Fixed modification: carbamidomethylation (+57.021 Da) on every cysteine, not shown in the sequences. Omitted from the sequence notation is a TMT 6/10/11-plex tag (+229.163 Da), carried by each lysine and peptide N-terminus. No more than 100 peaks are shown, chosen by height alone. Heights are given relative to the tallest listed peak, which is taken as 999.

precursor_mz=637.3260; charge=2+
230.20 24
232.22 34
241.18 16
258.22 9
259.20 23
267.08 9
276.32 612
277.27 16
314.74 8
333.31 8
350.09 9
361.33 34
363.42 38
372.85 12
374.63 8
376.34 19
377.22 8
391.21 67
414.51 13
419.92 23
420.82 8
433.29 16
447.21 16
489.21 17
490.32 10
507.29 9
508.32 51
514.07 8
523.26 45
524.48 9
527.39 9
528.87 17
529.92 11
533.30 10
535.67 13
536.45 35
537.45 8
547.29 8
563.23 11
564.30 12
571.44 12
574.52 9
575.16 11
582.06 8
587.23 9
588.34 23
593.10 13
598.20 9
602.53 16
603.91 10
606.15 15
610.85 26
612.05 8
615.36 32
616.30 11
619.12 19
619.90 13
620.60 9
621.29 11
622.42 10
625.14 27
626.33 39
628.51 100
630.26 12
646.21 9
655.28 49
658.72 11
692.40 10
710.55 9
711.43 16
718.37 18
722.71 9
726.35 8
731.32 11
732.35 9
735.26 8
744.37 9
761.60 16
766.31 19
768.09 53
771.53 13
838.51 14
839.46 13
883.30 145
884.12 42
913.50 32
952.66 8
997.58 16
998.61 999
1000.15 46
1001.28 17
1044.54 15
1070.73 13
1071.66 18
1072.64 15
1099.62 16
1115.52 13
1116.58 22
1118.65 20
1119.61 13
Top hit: MFFLDDTR (confident, 99%)
Theoretical neutral mass: 1272.6375 Da; Bonds covered: 5 of 7; Protein match: Dedicator of cytokinesis protein 7 (PAPYR_8543, A0ABQ8UAH6); Protein positions: 564-571; Measured neutral mass: 1272.637 Da; Stretches of unproven order: L4-D5, T7-R8
Peak annotations: 259.20: y2-NH3, 276.32: y2, 361.33: b1, 391.21: y3, 508.32: b2, 628.51: prec-H2O++, 655.28: b3, 883.30: b5, 884.12: b5 M+1, 913.50: y7, 998.61: b6

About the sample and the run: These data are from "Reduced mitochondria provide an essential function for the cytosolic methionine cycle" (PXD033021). The sample was taken from Paratrimastix pyriformis. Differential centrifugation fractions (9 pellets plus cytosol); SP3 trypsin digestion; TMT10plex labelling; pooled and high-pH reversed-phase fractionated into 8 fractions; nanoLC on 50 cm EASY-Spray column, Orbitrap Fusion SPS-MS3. Conditions of this sample: material: cells; tmt channels: differential centrifugation subcellular fractions (LOPIT). Enzyme: trypsin. Acquisition details: instrument Orbitrap Fusion, fragmentation CID. Low-resolution MS/MS; allow 0.5 m/z on fragment masses.